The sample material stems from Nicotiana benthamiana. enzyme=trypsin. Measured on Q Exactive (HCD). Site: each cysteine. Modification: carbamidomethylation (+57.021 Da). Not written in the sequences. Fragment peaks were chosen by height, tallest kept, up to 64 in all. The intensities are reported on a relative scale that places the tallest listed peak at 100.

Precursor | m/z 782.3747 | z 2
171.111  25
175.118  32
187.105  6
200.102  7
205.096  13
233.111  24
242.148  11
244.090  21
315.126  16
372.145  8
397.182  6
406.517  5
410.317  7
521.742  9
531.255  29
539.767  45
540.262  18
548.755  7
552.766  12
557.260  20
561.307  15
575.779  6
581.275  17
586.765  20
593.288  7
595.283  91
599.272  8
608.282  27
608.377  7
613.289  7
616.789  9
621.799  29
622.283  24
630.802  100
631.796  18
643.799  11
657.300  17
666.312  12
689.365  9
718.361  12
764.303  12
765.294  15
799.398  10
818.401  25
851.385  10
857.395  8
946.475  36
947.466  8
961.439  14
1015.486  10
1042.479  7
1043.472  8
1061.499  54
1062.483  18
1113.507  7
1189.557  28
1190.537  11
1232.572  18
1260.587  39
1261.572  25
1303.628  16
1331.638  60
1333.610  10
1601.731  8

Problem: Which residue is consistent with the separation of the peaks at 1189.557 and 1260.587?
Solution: Observed 71.030, residue mass 71.037, matched to alanine (A).

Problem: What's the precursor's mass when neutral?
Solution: M = (m/z − 1.00728) × 2 = 1562.735 Da.

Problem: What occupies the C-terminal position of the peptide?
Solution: D, aspartate.

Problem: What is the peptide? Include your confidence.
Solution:
  FGVTRQEQDQAAVD [fairly confident, 85%]
  FGTVRQEQDQAAVD [doubtful, 10%]
Two adjacent residues could be the other way round.

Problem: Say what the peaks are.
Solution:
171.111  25 internal AV
175.118  32 ?
187.105  6 ?
200.102  7 internal QA
205.096  13 b2
233.111  24 y2
242.148  11 internal AAV
244.090  21 internal QD
315.126  16 internal DQA
372.145  8 ?
397.182  6 ?
406.517  5 ?
410.317  7 ?
521.742  9 ?
531.255  29 b9(2+)
539.767  45 ?
540.262  18 ?
548.755  7 ?
552.766  12 ?
557.260  20 ?
561.307  15 b5
575.779  6 ?
581.275  17 ?
586.765  20 b10-NH3(2+)
593.288  7 ?
595.283  91 b10(2+)
599.272  8 ?
608.282  27 ?
608.377  7 ?
613.289  7 ?
616.789  9 ?
621.799  29 b11-H2O(2+)
622.283  24 b11-NH3(2+)
630.802  100 b11(2+)
631.796  18 ?
643.799  11 ?
657.300  17 b12-H2O(2+)
666.312  12 b12(2+)
689.365  9 b6
718.361  12 ?
764.303  12 ?
765.294  15 ?
799.398  10 ?
818.401  25 b7
851.385  10 ?
857.395  8 ?
946.475  36 b8
947.466  8 ?
961.439  14 ?
1015.486  10 ?
1042.479  7 ?
1043.472  8 b9-H2O
1061.499  54 b9
1062.483  18 ?
1113.507  7 ?
1189.557  28 b10
1190.537  11 ?
1232.572  18 ?
1260.587  39 b11
1261.572  25 ?
1303.628  16 a12
1331.638  60 b12
1333.610  10 ?
1601.731  8 ?

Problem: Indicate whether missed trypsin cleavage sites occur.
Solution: missed=1; after R5.

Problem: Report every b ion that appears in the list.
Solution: b2, b5, b6, b7, b8, b9, b10, b11 and b12.

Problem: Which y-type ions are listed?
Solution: y2.